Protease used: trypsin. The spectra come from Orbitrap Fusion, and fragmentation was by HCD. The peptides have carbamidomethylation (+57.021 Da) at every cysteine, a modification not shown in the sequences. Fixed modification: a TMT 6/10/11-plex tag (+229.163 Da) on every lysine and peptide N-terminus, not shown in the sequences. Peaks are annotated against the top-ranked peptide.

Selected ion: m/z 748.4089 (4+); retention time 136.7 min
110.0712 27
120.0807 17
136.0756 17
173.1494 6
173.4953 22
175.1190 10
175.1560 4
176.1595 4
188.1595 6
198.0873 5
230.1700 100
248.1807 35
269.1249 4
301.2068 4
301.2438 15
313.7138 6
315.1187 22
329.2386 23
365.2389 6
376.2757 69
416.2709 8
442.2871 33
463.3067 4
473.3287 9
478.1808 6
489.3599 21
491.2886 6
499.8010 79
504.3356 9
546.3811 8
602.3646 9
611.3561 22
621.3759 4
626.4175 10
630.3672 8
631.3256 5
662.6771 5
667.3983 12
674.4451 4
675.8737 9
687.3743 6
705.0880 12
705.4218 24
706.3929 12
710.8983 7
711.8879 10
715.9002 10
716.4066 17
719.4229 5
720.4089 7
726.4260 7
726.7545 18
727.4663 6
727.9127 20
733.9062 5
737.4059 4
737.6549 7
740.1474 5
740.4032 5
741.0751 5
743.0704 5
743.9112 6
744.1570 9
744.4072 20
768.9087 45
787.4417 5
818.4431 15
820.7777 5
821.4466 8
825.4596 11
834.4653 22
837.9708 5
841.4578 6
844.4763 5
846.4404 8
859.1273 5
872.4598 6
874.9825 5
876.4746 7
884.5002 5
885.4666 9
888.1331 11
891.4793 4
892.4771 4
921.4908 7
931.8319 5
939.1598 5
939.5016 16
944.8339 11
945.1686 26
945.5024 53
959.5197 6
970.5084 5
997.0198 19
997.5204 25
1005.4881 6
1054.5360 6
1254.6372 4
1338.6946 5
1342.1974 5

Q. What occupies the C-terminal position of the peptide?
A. That is lysine (K).

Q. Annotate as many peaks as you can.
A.
- y1, 376.28
- y2, 489.36
- y3, 626.42
- y3 2+, 313.71
- y4, 727.47
- y5 2+, 442.29
- y6 2+, 499.80
- y10 2+, 727.91
- y13 2+, 885.47
- y17 3+, 859.13
- y18 3+, 888.13
- b1, 329.24
- b2, 416.27
- b6 2+, 611.36
- b7 2+, 675.87
- b9 2+, 768.91
- b10 2+, 818.44
- b11 2+, 874.98
- b12 2+, 939.50
- b13 2+, 997.02
- b14 2+, 1054.54
- b18 3+, 872.46
- y6-NH3 2+, 491.29
- a1, 301.24
- parent-H2O 4+, 743.91
- parent-NH3 4+, 744.16
- H immonium, 110.07
- F immonium, 120.08
- tag ion, 230.17
- parent-NH3 4+ isotope, 744.41
- b13 2+ isotope, 997.52

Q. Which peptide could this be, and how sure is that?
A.
1) VSWFKDEADVLEDDRTHIK	high

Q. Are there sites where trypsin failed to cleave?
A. Cleavage did not occur after K5 and R15; the total is 2.

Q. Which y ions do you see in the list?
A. y1, y2, y3, y4, y5, y6, y10, y13, y17 and y18.